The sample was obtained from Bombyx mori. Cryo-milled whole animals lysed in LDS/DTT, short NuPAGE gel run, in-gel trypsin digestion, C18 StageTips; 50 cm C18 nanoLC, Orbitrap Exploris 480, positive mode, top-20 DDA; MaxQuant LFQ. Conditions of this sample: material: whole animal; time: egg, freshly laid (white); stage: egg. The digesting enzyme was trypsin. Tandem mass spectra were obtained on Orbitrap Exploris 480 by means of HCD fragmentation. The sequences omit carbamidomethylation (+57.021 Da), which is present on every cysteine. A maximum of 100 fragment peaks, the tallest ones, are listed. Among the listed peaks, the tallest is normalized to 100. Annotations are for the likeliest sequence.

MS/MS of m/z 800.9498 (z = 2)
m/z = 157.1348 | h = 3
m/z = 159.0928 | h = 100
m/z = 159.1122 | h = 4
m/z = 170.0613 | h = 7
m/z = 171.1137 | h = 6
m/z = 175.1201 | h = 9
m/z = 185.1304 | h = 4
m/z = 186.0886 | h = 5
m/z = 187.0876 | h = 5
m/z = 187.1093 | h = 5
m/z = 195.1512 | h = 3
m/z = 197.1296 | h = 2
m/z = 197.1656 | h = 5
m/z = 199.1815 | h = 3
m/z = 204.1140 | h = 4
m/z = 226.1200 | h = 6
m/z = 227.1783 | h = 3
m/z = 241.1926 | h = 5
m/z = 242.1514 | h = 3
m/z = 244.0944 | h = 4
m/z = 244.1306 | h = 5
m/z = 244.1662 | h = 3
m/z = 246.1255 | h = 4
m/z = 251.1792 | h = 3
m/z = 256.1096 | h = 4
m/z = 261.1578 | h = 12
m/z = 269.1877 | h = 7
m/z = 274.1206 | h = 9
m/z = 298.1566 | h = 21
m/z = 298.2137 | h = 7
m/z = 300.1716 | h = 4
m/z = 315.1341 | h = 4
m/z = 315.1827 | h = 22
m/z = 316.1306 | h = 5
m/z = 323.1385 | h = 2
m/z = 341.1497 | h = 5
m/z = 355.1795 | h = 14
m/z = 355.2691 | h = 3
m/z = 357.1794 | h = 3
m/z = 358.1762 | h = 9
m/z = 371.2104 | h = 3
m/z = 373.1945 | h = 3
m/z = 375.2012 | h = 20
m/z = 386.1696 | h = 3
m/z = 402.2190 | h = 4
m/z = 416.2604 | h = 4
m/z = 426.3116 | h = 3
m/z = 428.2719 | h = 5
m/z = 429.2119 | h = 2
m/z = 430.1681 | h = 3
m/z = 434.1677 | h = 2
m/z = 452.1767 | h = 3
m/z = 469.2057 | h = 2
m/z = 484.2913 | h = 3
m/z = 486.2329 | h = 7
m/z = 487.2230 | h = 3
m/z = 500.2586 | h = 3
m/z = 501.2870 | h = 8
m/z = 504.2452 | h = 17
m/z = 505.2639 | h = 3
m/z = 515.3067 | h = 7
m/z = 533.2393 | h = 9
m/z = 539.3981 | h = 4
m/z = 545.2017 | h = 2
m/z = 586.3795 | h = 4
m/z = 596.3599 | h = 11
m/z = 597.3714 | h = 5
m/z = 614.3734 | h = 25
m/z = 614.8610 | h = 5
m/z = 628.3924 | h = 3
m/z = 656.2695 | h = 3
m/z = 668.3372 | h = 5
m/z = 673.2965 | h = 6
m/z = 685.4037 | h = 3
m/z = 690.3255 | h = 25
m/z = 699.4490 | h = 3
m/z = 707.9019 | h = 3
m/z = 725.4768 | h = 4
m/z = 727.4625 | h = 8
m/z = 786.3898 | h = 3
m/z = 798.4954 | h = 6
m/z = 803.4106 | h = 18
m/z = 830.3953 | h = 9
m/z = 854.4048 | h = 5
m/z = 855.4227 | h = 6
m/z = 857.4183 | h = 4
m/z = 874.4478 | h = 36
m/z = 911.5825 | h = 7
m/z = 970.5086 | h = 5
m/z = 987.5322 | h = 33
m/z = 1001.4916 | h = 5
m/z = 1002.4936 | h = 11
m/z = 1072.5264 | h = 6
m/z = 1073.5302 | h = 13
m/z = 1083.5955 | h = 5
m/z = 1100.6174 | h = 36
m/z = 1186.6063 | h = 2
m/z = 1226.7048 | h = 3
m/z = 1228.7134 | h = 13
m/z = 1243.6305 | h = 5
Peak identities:
261.16  y2
375.20  y3
504.25  y4
690.33  y5
803.41  y6
874.45  y7
987.53  y8
1100.62  y9
1228.71  y10
614.86  y10^2+
707.90  y11^2+
187.11  b2
373.19  b3
501.29  b4
614.37  b5
727.46  b6
798.50  b7
911.58  b8
1226.70  b10
244.13  y2-NH3
358.18  y3-NH3
486.23  y4-H2O
487.22  y4-NH3
673.30  y5-NH3
786.39  y6-NH3
857.42  y7-NH3
429.21  y7-NH3^2+
970.51  y8-NH3
1083.60  y9-NH3
355.18  b3-H2O
596.36  b5-H2O
159.11  a2
586.38  a5
157.13  int. IA-CO
185.13  int. IA
199.18  int. LI-CO
227.18  int. LI
244.09  int. EN
246.13  int. SW-CO
256.11  int. SW-H2O
274.12  int. SW
298.21  int. LIA
300.17  int. LW
315.18  int. WK
316.13  int. WE
371.21  int. ALW
402.22  int. SWK
426.31  int. KLIA
428.27  int. WKL
159.09  imm. W
Candidate sequences: {"VSWKLIALWENNK": "near certain"}
PTMs: none; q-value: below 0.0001; Precursor neutral mass: 1599.885 Da; Order not shown by the fragments: V1-S2, N12-K13
Probably co-isolated: IGADGLAFWYTTQR, charge 2, m/z 799.91; its peaks: b2 171.11, y1 175.12, b3 242.15, b4 357.18, y5 668.34, y7 1001.49, y8 1072.53